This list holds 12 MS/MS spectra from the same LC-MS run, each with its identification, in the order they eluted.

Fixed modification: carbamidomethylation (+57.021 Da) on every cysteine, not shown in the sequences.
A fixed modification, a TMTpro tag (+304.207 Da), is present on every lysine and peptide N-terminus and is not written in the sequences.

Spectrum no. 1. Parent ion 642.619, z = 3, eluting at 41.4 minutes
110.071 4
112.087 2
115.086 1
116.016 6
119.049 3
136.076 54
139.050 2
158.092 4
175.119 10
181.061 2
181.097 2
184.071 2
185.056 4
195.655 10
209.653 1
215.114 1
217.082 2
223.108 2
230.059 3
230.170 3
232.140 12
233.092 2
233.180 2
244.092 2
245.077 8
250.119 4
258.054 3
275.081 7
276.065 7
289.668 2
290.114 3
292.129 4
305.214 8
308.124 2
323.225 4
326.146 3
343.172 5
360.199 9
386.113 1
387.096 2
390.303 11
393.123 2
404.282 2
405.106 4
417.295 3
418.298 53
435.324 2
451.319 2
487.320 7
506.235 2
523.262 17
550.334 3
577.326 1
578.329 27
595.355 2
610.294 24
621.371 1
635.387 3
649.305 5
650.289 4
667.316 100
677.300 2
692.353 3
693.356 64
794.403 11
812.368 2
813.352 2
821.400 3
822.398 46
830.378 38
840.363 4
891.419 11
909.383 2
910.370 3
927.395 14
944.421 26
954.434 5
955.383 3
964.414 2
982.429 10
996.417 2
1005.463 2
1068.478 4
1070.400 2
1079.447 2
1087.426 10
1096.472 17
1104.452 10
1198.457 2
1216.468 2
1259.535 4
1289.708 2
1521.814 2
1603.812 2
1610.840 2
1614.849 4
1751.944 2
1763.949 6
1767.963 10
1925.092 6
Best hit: ICDECNYGSYQGR
How sure: almost certain
Monoisotopic mass: 1924.8368 Da; Share of listed intensity explained: 80%
Peak annotations: 112.087 (R-NH3 immonium), 136.076 (Y immonium), 158.092 (y_1-NH3), 175.119 (y_1), 215.114 (y_2-NH3), 217.082 (DE-CO internal), 232.140 (y_2), 245.077 (DE internal), 275.081 (CN internal), 276.065 (CD internal), 290.114 (YGS-H2O internal), 292.129 (YQ internal), 305.214 (cleaved tag), 308.124 (YGS internal), 343.172 (y_3-NH3), 360.199 (y_3), 387.096 (CDE-H2O internal), 390.303 (a_1), 405.106 (CDE internal), 418.298 (b_1), 506.235 (y_4-NH3), 523.262 (y_4), 550.334 (a_2), 578.329 (b_2), 610.294 (y_5), 649.305 (y_6-H2O), 650.289 (y_6-NH3), 667.316 (y_6), 693.356 (b_3), 794.403 (a_4), 812.368 (y_7-H2O), 813.352 (y_7-NH3), 822.398 (b_4), 830.378 (y_7), 927.395 (y_8-NH3), 944.421 (y_8), 954.434 (a_5), 964.414 (b_5-H2O), 982.429 (b_5), 1068.478 (a_6), 1079.447 (b_6-NH3), 1087.426 (y_9-NH3), 1096.472 (b_6), 1104.452 (y_9), 1216.468 (y_10-NH3), 1259.535 (b_7)

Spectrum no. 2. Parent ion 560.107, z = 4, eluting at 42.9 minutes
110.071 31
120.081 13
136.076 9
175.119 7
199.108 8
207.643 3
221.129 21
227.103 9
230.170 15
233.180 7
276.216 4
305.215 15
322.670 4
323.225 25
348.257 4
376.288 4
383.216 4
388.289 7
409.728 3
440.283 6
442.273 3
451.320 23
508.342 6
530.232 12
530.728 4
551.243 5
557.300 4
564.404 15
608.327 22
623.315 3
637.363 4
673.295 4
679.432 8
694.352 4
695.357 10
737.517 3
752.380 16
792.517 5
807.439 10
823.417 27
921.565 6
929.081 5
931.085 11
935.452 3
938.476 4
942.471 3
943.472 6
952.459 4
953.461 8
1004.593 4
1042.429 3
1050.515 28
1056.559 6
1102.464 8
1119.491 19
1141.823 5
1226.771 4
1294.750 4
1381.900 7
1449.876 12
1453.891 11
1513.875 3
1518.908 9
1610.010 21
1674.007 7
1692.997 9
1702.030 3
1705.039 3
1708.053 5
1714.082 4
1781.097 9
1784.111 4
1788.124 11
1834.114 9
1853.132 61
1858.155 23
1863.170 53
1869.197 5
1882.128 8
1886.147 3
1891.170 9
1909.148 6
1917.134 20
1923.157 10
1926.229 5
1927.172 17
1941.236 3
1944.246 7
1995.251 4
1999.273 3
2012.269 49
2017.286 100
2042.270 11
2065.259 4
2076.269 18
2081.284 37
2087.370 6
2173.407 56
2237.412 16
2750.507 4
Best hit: KKM(ox)EIDLK
How sure: highly likely
Monoisotopic mass: 2236.3971 Da; Share of listed intensity explained: 11%
Peak annotations: 305.215 (cleaved tag), 451.320 (y_1), 564.404 (y_2), 679.432 (y_3), 737.517 (b_1), 792.517 (y_4), 921.565 (y_5), 1004.593 (y_6-CH4SO), 1141.823 (a_2), 1381.900 (b_4-CH4SO), 1610.010 (b_6-CH4SO), 1674.007 (b_6), 2237.412 (precursor)

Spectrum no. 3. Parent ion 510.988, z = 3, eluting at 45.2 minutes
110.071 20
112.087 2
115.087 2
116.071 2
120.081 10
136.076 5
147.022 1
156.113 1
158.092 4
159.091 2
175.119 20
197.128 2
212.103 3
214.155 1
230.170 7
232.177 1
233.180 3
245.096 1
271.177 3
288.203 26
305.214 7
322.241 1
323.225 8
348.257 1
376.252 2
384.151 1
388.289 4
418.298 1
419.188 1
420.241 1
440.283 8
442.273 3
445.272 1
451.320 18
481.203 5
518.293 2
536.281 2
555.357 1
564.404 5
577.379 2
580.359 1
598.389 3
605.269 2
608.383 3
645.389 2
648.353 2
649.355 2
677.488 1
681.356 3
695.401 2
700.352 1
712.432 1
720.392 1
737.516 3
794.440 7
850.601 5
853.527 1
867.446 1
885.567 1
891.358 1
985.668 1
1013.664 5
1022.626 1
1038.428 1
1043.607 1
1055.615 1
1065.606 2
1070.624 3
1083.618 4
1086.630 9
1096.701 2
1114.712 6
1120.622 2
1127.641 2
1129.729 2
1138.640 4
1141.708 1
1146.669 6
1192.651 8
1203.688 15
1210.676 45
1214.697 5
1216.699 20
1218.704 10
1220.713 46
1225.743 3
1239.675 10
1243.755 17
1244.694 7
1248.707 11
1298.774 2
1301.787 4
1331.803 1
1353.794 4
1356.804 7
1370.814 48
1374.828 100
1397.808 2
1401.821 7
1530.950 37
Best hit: KLYTELR
How sure: almost certain
Monoisotopic mass: 1529.9427 Da; Share of listed intensity explained: 23%
Peak annotations: 112.087 (R-NH3 immonium), 136.076 (Y immonium), 158.092 (y_1-NH3), 175.119 (y_1), 271.177 (y_2-NH3), 288.203 (y_2), 305.214 (cleaved tag), 518.293 (y_4), 681.356 (y_5), 737.516 (b_1), 794.440 (y_6), 850.601 (b_2), 985.668 (a_3), 1013.664 (b_3), 1096.701 (b_4-H2O), 1114.712 (b_4), 1225.743 (b_5-H2O), 1243.755 (b_5), 1530.950 (precursor)

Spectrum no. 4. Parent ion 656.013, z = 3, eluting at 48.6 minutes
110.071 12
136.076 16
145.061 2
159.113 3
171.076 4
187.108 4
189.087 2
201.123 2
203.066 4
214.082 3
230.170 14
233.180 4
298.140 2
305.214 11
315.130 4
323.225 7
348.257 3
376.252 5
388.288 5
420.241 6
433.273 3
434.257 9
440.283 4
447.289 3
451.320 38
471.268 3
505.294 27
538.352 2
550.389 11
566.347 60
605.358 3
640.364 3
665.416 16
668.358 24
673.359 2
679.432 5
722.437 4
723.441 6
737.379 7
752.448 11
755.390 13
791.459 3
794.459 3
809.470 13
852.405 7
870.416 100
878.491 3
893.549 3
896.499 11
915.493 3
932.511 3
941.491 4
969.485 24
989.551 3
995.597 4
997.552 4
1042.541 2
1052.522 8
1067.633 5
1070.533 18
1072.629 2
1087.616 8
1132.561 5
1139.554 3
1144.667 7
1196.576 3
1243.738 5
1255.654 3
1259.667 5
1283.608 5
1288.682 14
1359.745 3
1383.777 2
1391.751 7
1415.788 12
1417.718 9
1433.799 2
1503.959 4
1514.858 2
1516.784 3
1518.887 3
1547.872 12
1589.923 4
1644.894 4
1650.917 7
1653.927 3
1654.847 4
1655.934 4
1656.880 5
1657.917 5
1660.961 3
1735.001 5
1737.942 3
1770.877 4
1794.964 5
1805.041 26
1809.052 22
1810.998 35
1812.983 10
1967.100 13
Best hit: EAYSDVTSGSVDK
How sure: almost certain
Monoisotopic mass: 1965.0188 Da; Share of listed intensity explained: 53%
Peak annotations: 136.076 (Y immonium), 145.061 (SG internal), 159.113 (SV-CO internal), 171.076 (TS-H2O internal), 187.108 (SV internal), 189.087 (TS internal), 201.123 (VT internal), 203.066 (SD internal), 305.214 (cleaved tag), 434.257 (b_1), 451.320 (y_1), 505.294 (b_2), 566.347 (y_2), 640.364 (a_3), 665.416 (y_3), 668.358 (b_3), 737.379 (b_4-H2O), 752.448 (y_4), 755.390 (b_4), 791.459 (y_5-H2O), 809.470 (y_5), 852.405 (b_5-H2O), 870.416 (b_5), 878.491 (y_6-H2O), 896.499 (y_6), 941.491 (a_6), 969.485 (b_6), 997.552 (y_7), 1042.541 (a_7), 1052.522 (b_7-H2O), 1070.533 (b_7), 1139.554 (b_8-H2O), 1196.576 (b_9-H2O), 1283.608 (b_10-H2O)

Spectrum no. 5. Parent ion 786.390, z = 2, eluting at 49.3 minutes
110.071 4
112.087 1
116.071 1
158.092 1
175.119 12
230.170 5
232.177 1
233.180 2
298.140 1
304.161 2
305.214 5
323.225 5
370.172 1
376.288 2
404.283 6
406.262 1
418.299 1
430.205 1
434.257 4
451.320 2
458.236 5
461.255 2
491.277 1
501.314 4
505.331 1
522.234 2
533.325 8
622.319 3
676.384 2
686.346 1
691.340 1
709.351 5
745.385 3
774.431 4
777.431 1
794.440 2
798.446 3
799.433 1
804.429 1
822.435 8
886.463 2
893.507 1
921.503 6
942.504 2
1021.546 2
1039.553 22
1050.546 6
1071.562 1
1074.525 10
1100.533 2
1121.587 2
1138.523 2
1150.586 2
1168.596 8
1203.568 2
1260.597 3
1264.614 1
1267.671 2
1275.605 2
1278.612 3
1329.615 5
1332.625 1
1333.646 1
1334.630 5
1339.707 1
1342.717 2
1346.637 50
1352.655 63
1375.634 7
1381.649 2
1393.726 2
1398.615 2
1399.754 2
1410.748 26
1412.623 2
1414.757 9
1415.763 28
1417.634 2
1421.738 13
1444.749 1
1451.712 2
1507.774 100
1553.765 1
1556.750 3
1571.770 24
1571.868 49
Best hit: EGMSIVEAM(ox)ER
How sure: highly likely
Monoisotopic mass: 1570.7656 Da; Share of listed intensity explained: 18%
Peak annotations: 112.087 (R-NH3 immonium), 158.092 (y_1-NH3), 175.119 (y_1), 304.161 (y_2), 305.214 (cleaved tag), 406.262 (a_1), 434.257 (b_1), 458.236 (y_4-CH4SO), 491.277 (b_2), 522.234 (y_4), 622.319 (b_3), 686.346 (y_6-CH4SO), 691.340 (b_4-H2O), 709.351 (b_4), 794.440 (a_5), 799.433 (y_7-CH4SO), 804.429 (b_5-H2O), 822.435 (b_5), 886.463 (y_8-CH4SO), 893.507 (a_6), 921.503 (b_6), 1050.546 (b_7), 1074.525 (y_10-CH4SO), 1121.587 (b_8), 1138.523 (y_10), 1571.770 (precursor)
Probably co-isolated: VEPGSPAEAAALR [z=2] - 501.314 (y_5), 533.325 (b_2), 774.431 (b_5), 798.446 (y_8), 942.504 (y_10), 1039.553 (y_11), 1071.562 (b_8), 1168.596 (y_12)

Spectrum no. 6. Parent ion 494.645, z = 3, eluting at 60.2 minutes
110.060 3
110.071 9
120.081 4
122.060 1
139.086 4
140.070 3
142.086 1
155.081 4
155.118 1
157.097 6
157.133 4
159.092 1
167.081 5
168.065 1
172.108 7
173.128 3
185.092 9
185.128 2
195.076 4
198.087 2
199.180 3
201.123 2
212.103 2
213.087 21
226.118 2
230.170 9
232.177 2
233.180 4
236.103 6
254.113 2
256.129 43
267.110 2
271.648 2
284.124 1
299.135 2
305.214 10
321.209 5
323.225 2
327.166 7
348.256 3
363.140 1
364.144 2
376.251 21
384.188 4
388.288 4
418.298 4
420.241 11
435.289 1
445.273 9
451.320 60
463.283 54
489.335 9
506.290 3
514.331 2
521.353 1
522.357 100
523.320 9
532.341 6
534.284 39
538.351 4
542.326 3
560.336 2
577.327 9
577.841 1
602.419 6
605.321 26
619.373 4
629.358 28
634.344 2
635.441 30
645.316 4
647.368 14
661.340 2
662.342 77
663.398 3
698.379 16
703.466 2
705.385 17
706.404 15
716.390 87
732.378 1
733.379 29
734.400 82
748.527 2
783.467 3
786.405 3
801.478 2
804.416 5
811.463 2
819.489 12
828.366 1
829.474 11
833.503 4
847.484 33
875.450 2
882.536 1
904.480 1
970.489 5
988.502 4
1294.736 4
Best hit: ASPSSLLAK
How sure: almost certain
Monoisotopic mass: 1480.9110 Da; Share of listed intensity explained: 56%
Peak annotations: 157.097 (SP-CO internal), 157.133 (LA-CO internal), 167.081 (SP-H2O internal), 173.128 (SL-CO internal), 185.092 (SP internal), 185.128 (LA internal), 201.123 (SL internal), 305.214 (cleaved tag), 348.256 (a_1), 376.251 (b_1), 435.289 (a_2), 445.273 (b_2-H2O), 451.320 (y_1), 463.283 (b_2), 522.357 (y_2), 532.341 (a_3), 542.326 (b_3-H2O), 560.336 (b_3), 619.373 (a_4), 629.358 (b_4-H2O), 635.441 (y_3), 647.368 (b_4), 706.404 (a_5), 716.390 (b_5-H2O), 734.400 (b_5), 748.527 (y_4), 819.489 (a_6), 829.474 (b_6-H2O), 847.484 (b_6)

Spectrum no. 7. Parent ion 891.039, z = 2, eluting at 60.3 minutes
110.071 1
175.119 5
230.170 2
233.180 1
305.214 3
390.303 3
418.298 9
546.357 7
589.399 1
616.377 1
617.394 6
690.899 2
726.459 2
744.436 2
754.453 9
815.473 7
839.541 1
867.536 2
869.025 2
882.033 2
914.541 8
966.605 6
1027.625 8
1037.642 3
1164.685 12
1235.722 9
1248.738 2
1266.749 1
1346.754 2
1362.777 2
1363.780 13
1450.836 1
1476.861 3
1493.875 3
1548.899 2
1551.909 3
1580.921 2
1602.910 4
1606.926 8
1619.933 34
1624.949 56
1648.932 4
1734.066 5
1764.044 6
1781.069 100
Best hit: LQAHLVAQTNLLR
How sure: almost certain
Monoisotopic mass: 1780.0644 Da; Share of listed intensity explained: 65%
Peak annotations: 110.071 (H immonium), 175.119 (y_1), 305.214 (cleaved tag), 390.303 (a_1), 418.298 (b_1), 546.357 (b_2), 589.399 (a_3), 616.377 (y_5), 617.394 (b_3), 690.899 (b_10 2+), 726.459 (a_4), 744.436 (y_6), 754.453 (b_4), 815.473 (y_7), 839.541 (a_5), 867.536 (b_5), 882.033 (precursor-H2O 2+), 914.541 (y_8), 966.605 (b_6), 1027.625 (y_9), 1037.642 (b_7), 1164.685 (y_10), 1235.722 (y_11), 1248.738 (b_9-H2O), 1266.749 (b_9), 1346.754 (y_12-NH3), 1362.777 (b_10-H2O), 1363.780 (y_12), 1476.861 (b_11-NH3), 1493.875 (b_11), 1781.069 (precursor)

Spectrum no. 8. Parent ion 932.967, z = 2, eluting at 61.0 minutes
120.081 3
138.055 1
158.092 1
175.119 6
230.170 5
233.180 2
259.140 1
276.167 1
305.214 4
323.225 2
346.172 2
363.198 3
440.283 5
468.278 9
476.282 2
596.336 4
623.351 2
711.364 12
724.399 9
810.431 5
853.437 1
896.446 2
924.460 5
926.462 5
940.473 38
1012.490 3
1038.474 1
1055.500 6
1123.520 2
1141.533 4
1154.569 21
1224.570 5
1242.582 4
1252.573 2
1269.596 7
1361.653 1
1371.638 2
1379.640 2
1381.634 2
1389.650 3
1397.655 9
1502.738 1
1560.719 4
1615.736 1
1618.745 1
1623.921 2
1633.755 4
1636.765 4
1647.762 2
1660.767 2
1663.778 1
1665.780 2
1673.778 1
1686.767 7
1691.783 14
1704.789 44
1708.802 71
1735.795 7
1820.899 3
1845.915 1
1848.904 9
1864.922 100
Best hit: YQDVDSETFISTR
How sure: almost certain
Monoisotopic mass: 1863.9175 Da; Share of listed intensity explained: 59%
Peak annotations: 120.081 (F immonium), 158.092 (y_1-NH3), 175.119 (y_1), 259.140 (y_2-NH3), 276.167 (y_2), 305.214 (cleaved tag), 346.172 (y_3-NH3), 363.198 (y_3), 440.283 (a_1), 468.278 (b_1), 476.282 (y_4), 596.336 (b_2), 623.351 (y_5), 711.364 (b_3), 724.399 (y_6), 810.431 (b_4), 853.437 (y_7), 924.460 (precursor-NH3 2+), 940.473 (y_8), 1012.490 (b_6), 1038.474 (y_9-NH3), 1055.500 (y_9), 1123.520 (b_7-H2O), 1141.533 (b_7), 1154.569 (y_10), 1224.570 (b_8-H2O), 1242.582 (b_8), 1252.573 (y_11-NH3), 1269.596 (y_11), 1361.653 (a_9), 1371.638 (b_9-H2O), 1379.640 (y_12-H2O), 1389.650 (b_9), 1397.655 (y_12), 1502.738 (b_10), 1673.778 (b_12-NH3), 1864.922 (precursor)

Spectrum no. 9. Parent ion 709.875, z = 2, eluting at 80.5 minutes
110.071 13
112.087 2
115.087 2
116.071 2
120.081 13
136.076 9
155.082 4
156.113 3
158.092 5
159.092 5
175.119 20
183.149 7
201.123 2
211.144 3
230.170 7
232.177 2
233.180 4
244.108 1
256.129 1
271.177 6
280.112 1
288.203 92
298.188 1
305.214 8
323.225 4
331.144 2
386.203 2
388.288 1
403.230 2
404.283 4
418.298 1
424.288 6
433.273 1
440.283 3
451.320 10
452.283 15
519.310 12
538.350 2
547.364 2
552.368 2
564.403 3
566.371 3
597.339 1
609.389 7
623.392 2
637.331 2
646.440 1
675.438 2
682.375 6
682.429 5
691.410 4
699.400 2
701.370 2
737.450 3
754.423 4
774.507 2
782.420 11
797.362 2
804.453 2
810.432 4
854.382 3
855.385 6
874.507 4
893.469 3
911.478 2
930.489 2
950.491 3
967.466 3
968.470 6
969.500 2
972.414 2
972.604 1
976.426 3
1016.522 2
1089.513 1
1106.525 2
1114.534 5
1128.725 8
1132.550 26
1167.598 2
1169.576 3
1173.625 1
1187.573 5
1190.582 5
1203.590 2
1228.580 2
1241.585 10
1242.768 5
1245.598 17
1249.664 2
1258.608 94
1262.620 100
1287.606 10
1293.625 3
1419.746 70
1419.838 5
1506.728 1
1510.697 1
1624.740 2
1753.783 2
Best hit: FLGCFSDLR
How sure: almost certain
Monoisotopic mass: 1417.7349 Da; Share of listed intensity explained: 26%
Peak annotations: 112.087 (R-NH3 immonium), 120.081 (F immonium), 158.092 (y_1-NH3), 175.119 (y_1), 271.177 (y_2-NH3), 288.203 (y_2), 305.214 (cleaved tag), 331.144 (LGC internal), 386.203 (y_3-NH3), 403.230 (y_3), 424.288 (a_1), 452.283 (b_1), 637.331 (y_5), 754.423 (a_4), 782.420 (b_4), 797.362 (y_6), 854.382 (y_7), 911.478 (b_5-H2O), 967.466 (y_8), 1016.522 (b_6)

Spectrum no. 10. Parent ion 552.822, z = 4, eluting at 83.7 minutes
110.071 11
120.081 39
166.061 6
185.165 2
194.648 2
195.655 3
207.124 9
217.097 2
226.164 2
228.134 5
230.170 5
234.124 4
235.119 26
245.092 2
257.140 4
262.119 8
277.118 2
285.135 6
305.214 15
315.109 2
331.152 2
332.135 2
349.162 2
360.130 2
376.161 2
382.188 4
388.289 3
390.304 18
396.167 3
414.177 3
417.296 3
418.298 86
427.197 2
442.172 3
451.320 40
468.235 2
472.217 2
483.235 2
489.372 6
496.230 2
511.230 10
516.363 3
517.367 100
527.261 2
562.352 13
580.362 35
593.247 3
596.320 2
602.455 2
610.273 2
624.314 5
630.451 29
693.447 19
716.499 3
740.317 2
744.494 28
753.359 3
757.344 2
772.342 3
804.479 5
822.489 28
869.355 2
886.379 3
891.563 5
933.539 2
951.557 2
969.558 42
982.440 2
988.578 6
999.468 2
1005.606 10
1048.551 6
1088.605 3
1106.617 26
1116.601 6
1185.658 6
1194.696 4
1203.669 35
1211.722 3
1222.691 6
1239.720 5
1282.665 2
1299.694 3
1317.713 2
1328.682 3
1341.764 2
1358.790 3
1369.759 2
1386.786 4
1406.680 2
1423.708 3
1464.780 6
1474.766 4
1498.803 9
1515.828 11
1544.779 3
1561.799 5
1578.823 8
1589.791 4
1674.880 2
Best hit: IVLNFNPHFEIEK
How sure: almost certain
Monoisotopic mass: 2207.2600 Da; Share of listed intensity explained: 87%
Peak annotations: 110.071 (H immonium), 120.081 (F immonium), 207.124 (PH-CO internal), 226.164 (y_1 2+), 228.134 (LN internal), 234.124 (NF-CO internal), 235.119 (PH internal), 257.140 (HF-CO internal), 262.119 (NF internal), 277.118 (FE internal), 285.135 (HF internal), 305.214 (cleaved tag), 349.162 (NPH internal), 376.161 (NFN internal), 382.188 (PHF internal), 390.304 (a_1), 396.167 (HFE-H2O internal), 414.177 (HFE internal), 418.298 (b_1), 451.320 (y_1), 489.372 (a_2), 496.230 (FNPH internal), 511.230 (PHFE internal), 517.367 (b_2), 527.261 (HFEI internal), 562.352 (y_2-H2O), 580.362 (y_2), 602.455 (a_3), 624.314 (PHFEI internal), 630.451 (b_3), 693.447 (y_3), 716.499 (a_4), 744.494 (b_4), 753.359 (PHFEIE internal), 804.479 (y_4-H2O), 822.489 (y_4), 891.563 (b_5), 969.558 (y_5), 988.578 (b_6-NH3), 1005.606 (b_6), 1088.605 (y_6-H2O), 1106.617 (y_6), 1185.658 (y_7-H2O), 1203.669 (y_7), 1211.722 (a_8), 1222.691 (b_8-NH3), 1239.720 (b_8), 1299.694 (y_8-H2O), 1317.713 (y_8), 1358.790 (a_9), 1369.759 (b_9-NH3), 1386.786 (b_9), 1464.780 (y_9), 1498.803 (b_10-NH3), 1515.828 (b_10), 1561.799 (y_10-NH3), 1578.823 (y_10), 1674.880 (y_11-NH3)

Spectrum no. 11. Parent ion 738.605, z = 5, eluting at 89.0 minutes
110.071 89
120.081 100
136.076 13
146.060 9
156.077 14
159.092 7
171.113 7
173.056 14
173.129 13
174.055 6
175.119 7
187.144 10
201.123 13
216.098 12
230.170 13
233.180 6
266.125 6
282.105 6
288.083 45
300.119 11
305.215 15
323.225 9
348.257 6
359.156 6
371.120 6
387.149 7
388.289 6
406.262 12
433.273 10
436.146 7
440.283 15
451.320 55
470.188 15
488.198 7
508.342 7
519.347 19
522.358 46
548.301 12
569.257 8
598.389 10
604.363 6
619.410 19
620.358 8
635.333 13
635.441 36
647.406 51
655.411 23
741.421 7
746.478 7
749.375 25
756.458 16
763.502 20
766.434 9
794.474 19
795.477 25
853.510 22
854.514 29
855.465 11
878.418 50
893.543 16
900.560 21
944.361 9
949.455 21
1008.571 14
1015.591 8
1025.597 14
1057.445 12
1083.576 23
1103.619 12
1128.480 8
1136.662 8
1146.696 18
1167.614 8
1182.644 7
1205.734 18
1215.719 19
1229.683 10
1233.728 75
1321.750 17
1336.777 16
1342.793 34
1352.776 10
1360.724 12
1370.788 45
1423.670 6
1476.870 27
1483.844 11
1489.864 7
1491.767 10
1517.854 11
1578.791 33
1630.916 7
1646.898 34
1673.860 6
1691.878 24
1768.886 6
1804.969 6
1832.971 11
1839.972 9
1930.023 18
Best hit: VFRPSALASHFELPSDFFSLTAEEVKR
How sure: almost certain
Monoisotopic mass: 3687.9910 Da; Share of listed intensity explained: 32%
Peak annotations: 110.071 (H immonium), 120.081 (F immonium), 175.119 (y_1), 300.119 (PSD internal), 305.215 (cleaved tag), 1136.662 (y_7), 1146.696 (b_8), 1205.734 (a_9), 1215.719 (b_9-H2O), 1233.728 (b_9), 1336.777 (y_9), 1342.793 (a_10), 1352.776 (b_10-H2O), 1370.788 (b_10), 1483.844 (y_10), 1489.864 (a_11), 1517.854 (b_11), 1630.916 (y_11), 1646.898 (b_12), 1832.971 (y_13), 1930.023 (y_14)

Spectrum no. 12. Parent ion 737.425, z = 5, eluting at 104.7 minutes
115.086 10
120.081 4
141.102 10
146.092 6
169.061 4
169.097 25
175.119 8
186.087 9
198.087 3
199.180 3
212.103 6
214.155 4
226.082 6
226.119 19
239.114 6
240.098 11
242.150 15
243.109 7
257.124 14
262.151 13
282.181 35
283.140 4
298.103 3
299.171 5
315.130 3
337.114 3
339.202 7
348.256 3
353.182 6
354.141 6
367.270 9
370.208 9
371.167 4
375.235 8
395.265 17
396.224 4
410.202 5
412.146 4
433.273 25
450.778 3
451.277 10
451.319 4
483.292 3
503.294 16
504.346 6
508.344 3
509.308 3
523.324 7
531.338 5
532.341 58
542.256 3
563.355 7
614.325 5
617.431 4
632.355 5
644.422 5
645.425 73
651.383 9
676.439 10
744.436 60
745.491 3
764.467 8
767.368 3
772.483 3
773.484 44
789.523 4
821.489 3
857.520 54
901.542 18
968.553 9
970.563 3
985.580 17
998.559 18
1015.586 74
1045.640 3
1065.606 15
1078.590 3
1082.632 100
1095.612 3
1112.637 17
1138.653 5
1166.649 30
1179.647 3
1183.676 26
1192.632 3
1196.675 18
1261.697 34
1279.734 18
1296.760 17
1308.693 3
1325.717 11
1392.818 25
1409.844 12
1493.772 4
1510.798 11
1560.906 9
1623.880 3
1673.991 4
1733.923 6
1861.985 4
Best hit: QVIQQNPALLPALLQQLGQENPQLLQQISR
How sure: almost certain
Monoisotopic mass: 3682.0855 Da; Share of listed intensity explained: 83%
Peak annotations: 141.102 (PA-CO internal), 169.097 (PA internal), 175.119 (y_1), 186.087 (GQ internal), 212.103 (NP internal), 214.155 (IQ-CO internal), 226.119 (PQ internal), 242.150 (IQ internal), 243.109 (QN internal), 257.124 (QQ internal), 262.151 (y_2), 282.181 (PAL internal), 283.140 (NPA internal), 299.171 (QLG internal), 315.130 (GQE internal), 339.202 (PQL internal), 370.208 (IQQ internal), 371.167 (QQN internal), 375.235 (y_3), 395.265 (PALL internal), 396.224 (NPAL internal), 433.273 (b_1), 483.292 (LLQQ internal), 503.294 (y_4), 504.346 (a_2), 523.324 (PALLQ internal), 532.341 (b_2), 563.355 (PALLPA internal), 614.325 (y_5-NH3), 617.431 (a_3), 645.425 (b_3), 651.383 (PALLQQ internal), 744.436 (y_6), 745.491 (a_4), 773.484 (b_4), 857.520 (y_7), 901.542 (b_5), 968.553 (y_8-NH3), 985.580 (y_8), 998.559 (b_6-NH3), 1015.586 (b_6), 1065.606 (y_9-NH3), 1082.632 (y_9), 1095.612 (b_7-NH3), 1112.637 (b_7), 1166.649 (b_8-NH3), 1179.647 (y_10-NH3), 1183.676 (b_8), 1196.675 (y_10), 1279.734 (b_9-NH3), 1296.760 (b_9), 1308.693 (y_11-NH3), 1325.717 (y_11), 1392.818 (b_10-NH3), 1409.844 (b_10), 1493.772 (y_13-NH3), 1510.798 (y_13), 1560.906 (b_12-NH3), 1623.880 (y_14), 1673.991 (b_13-NH3), 1733.923 (y_15-H2O), 1861.985 (y_16-H2O)

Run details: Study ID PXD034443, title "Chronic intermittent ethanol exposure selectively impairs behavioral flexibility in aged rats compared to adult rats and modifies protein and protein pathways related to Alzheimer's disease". Organism: Rattus norvegicus. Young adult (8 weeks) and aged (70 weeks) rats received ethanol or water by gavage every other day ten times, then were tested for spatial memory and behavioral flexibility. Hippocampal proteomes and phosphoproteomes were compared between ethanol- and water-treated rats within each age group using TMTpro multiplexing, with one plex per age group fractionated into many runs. Experimental condition: material: hippocampus; time: young adult (8 weeks old at start); tmt mix: ethanol gavage and water gavage rats; fraction: 15. Proteins were digested with trypsin. Instrument | Q Exactive HF.